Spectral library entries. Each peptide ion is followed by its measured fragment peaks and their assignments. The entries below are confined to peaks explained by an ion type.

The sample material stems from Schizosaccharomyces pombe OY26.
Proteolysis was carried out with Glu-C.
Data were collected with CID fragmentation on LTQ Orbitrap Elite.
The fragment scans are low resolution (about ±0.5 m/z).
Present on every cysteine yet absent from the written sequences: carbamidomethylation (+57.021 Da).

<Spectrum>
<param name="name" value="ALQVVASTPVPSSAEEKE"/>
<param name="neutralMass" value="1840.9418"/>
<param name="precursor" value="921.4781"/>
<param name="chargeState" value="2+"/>
<m_z>313.3 412.3 483.2 511.3 512.5 534.3 565.2 566.3 582.3 583.3 605.3 669.3 674.4 752.4 770.4 771.3 876.4 877.4 948.6 966.6 1072.5 1073.5 1173.6 1260.6 1261.6 1331.7 1332.8 1430.7 1431.7 1566.8</m_z>
<y>0.037 0.066 0.083 0.113 0.045 0.039 0.106 0.046 0.258 0.072 0.046 0.063 0.074 0.221 0.111 0.056 1.000 0.491 0.086 0.153 0.998 0.502 0.223 0.222 0.177 0.245 0.118 0.069 0.067 0.058</y>
<ann>"b(3)" "b(4)" "a(5)" "b(5)" "b(5) 13C" "y(4)" "b(6)-NH3" "b(6)-NH3 13C" "b(6)" "b(6) 13C" "y(5)" "b(7)" "y(6)-H2O" "b(8)-H2O" "b(8)" "b(8) 13C" "y(8)" "y(8) 13C" "b(10)-H2O" "b(10)" "y(10)" "y(10) 13C" "y(11)" "y(12)" "y(12) 13C" "y(13)" "y(13) 13C" "y(14)" "y(14) 13C" "b(16)"</ann>
</Spectrum>
Confidence: 99%

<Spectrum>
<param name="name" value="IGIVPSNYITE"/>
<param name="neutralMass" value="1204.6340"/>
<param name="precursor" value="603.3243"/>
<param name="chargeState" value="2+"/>
<m_z>249.1 284.1 355.2 383.2 384.3 507.2 525.2 567.2 664.4 805.3 823.4 824.3 844.3 845.3 904.5 957.6 958.5 1058.6 1059.7</m_z>
<y>0.170 0.158 0.171 0.357 0.028 0.021 0.042 0.041 0.022 0.118 1.000 0.166 0.042 0.023 0.023 0.399 0.069 0.168 0.015</y>
<ann>"y(2)" "b(3)" "a(4)" "b(4)" "b(4) 13C" "y(4)-H2O" "y(4)" "b(6)" "b(7)-NH3" "y(7)-H2O" "y(7)" "y(7) 13C" "b(8)" "b(8) 13C" "y(8)-H2O" "b(9)" "b(9) 13C" "b(10)" "b(10) 13C"</ann>
</Spectrum>
Confidence: 99%

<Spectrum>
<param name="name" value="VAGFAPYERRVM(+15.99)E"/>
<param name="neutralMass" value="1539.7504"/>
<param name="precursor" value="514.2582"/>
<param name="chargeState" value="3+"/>
<m_z>171.0 548.5 584.0 657.4 686.0 697.2 721.5</m_z>
<y>0.024 0.058 0.098 0.056 1.000 0.168 0.274</y>
<ann>"b(2)" "y(8)(2+)" "y(9)(2+)" "y(10)(2+)" "y(11)(2+)" "b(12)(2+)" "y(12)(2+)"</ann>
</Spectrum>
Confidence: 98%